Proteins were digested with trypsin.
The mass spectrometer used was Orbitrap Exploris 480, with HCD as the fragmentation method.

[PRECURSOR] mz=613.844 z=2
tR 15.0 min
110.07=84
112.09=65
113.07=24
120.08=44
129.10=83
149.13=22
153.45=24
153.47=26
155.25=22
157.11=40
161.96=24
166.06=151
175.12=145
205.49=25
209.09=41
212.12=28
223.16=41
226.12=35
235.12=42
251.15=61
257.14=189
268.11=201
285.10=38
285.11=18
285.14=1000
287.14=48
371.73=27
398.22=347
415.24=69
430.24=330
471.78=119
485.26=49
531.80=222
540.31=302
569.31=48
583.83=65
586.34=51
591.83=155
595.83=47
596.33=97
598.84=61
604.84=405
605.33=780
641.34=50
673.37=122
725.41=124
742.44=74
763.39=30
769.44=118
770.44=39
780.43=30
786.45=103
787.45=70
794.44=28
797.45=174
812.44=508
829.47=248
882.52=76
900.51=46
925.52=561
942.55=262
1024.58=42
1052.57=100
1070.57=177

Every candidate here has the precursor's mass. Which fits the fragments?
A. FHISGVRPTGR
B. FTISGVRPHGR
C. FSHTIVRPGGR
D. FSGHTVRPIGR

A: FHISGVRPTGR. How many b and y ions match? 16 for A, 4 for B, 3 for C and 3 for D.

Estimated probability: 0.99
Ions assigned: 175.12: y1, 430.24: y4, 586.34: y5, 742.44: y7, 371.73: y7^2+, 829.47: y8, 415.24: y8^2+, 942.55: y9, 471.78: y9^2+, 540.31: y10^2+, 285.14: b2, 398.22: b3, 485.26: b4, 641.34: b6, 797.45: b7, 1052.57: b10, 157.11: y1-H2O, 569.31: y5-NH3, 725.41: y7-NH3, 812.44: y8-NH3, 925.52: y9-NH3, 531.80: y10-NH3^2+, 780.43: b7-NH3, 257.14: a2, 1024.58: a10, 604.84: parent-H2O^2+, 605.33: parent-NH3^2+, 223.16: internal HI-CO, 251.15: internal HI, 110.07: Imm-H, 112.09: Imm-R-NH3, 120.08: Imm-F